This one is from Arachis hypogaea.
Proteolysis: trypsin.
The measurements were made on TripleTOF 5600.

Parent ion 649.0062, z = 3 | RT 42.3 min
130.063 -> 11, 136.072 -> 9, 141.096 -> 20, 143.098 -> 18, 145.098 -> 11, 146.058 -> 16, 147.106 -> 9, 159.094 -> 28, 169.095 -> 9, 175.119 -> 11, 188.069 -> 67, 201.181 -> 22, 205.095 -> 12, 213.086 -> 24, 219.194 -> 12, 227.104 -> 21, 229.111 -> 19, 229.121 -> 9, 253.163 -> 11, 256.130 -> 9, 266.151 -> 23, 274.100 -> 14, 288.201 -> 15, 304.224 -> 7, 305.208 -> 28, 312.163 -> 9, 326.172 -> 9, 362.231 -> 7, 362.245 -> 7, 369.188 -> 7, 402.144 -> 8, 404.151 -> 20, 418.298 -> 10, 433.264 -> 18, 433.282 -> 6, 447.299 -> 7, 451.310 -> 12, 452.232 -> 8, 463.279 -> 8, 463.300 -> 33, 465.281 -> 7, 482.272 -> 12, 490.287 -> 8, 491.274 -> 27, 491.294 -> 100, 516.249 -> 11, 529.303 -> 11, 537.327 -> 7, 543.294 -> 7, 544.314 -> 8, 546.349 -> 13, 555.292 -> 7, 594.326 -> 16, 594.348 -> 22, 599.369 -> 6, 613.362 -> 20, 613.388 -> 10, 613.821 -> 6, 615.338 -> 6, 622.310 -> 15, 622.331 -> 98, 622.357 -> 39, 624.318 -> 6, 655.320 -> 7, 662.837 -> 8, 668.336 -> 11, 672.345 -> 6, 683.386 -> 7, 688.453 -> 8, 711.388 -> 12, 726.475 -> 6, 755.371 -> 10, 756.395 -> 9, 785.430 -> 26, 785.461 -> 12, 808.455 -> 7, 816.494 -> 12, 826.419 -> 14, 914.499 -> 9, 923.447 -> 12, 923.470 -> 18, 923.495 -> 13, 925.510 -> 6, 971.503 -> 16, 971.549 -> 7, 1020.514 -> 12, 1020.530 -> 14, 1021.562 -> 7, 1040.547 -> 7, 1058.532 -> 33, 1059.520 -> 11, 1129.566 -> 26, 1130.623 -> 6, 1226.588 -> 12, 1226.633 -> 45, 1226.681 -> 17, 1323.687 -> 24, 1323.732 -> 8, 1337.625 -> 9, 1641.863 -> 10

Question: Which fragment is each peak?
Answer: 205.095 is y1 +W; 516.249 is y4 +PDV; 672.345 is y5 +R; 785.430 is y6 +L; 971.503 is y8 +GE; 1058.532 is y9 +S; 1129.566 is y10 +A; 1226.633 is y11 +P; 613.821 is y11^2; 1323.687 is y12 +P; 491.294 is b1 +[+304.2054]-W; 622.331 is b2 +M; 1641.863 is b12; 655.320 is y5-17; 463.300 is a1; 594.348 is a2; 256.130 is internal-PAS; 266.151 is internal-PPA; 369.188 is internal-RPD; 482.272 is internal-LRPD; 159.094 is imm. W

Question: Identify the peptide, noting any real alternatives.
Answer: [+304.2054]-WMPPASGELRPDVW (99%)

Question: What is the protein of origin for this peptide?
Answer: NADH dehydrogenase [ubiquinone] 1 alpha subcomplex subunit 13 (Ahy_B03g062092, A0A444ZT40), residues 130 to 143 (shared; other genes: 1).

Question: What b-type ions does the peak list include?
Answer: b1, b2 and b12.

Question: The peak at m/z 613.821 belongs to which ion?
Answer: That's y11^2 at m/z 613.821, in other words the last 11 residues (PASGELRPDVW), charge 2+.